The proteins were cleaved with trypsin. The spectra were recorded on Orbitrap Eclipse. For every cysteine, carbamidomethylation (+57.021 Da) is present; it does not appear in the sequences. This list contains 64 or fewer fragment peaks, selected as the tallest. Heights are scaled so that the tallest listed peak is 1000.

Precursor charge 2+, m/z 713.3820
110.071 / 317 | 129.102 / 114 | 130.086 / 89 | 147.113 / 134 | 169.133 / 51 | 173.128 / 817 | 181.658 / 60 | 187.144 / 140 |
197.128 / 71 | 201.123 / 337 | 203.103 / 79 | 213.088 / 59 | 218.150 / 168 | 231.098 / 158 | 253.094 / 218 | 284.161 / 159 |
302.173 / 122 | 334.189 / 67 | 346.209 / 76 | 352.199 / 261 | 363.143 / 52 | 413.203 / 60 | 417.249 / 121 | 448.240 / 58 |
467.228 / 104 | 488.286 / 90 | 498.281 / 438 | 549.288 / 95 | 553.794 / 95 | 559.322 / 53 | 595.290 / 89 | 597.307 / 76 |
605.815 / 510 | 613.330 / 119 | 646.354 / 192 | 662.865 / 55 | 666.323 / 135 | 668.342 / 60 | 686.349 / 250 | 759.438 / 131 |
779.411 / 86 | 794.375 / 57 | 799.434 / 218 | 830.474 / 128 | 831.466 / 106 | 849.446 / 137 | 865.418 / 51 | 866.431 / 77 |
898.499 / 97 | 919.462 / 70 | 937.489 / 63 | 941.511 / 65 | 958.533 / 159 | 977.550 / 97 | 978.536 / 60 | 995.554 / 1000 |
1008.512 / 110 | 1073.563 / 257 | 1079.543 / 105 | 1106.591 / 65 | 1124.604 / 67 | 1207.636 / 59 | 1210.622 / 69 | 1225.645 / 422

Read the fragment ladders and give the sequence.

In neutral form, the 2+ precursor at m/z 713.3820 has a mass of 1424.749 Da.

Start at 19.018 (water plus a proton) and follow the y series from the C-terminus:
y1 147.113: +128.095 = K
y? 448.240: +301.127 = a gap, left open
y? 549.288: +101.048 = T
y? 686.349: +137.061 = H
y? 799.434: +113.085 = L/I
y? 898.499: +99.065 = V
y? 995.554: +97.055 = P
y? 1124.604: +129.050 = E
y? 1225.645: +101.041 = T
Interval from the last y ion to the full peptide (MH+): 200.11 = maybe L/I + S, or T + V; order not shown

Starting from a proton (1.007), the b series reads from the N-terminus:
b2 201.123: +200.116 = maybe L/I + S, or T + V; order not shown
b3 302.173: +101.050 = T
b? 978.536: +676.363 = a gap, left open

Sequence with mass gaps: (200.116 Da)TEPVLHT(301.127 Da)K. L stands for leucine or isoleucine, which have the same mass.

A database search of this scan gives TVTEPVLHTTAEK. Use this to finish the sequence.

- TV: calculated 200.116, observed 200.116
- TAE: calculated 301.127, observed 301.127
The peptide's calculated mass is 1424.751 Da.

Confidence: 98%
Peaks accounted for: 110.071: immonium H, 129.102: y1-H2O, 130.086: y1-NH3, 147.113: y1, 169.133: internal-PV-CO, 173.128: a2, 197.128: internal-PV, 201.123: b2, 203.103: internal-TT, 213.088: internal-TE-H2O, 231.098: internal-TE, 284.161: b3-H2O, 302.173: b3, 413.203: b4-H2O, 448.240: y4, 498.281: y9 2+, 549.288: y5, 553.794: y10-H2O 2+, 613.330: y11 2+, 662.865: y12 2+, 668.342: y6-H2O, 686.349: y6, 799.434: y7, 898.499: y8, 977.550: y9-H2O, 978.536: b9, 995.554: y9, 1106.591: y10-H2O, 1124.604: y10, 1207.636: y11-H2O, 1225.645: y11
Likely interfering peptide: TLHDQALSAAAQAK (2+), giving 218.150: y2, 346.209: y3, 352.199: b3, 417.249: y4, 467.228: b4, 488.286: y5, 559.322: y6, 595.290: b5, 646.354: y7, 666.323: b6, 759.438: y8, 779.411: b7, 830.474: y9, 958.533: y10, 1008.512: b10, 1073.563: y11, 1210.622: y12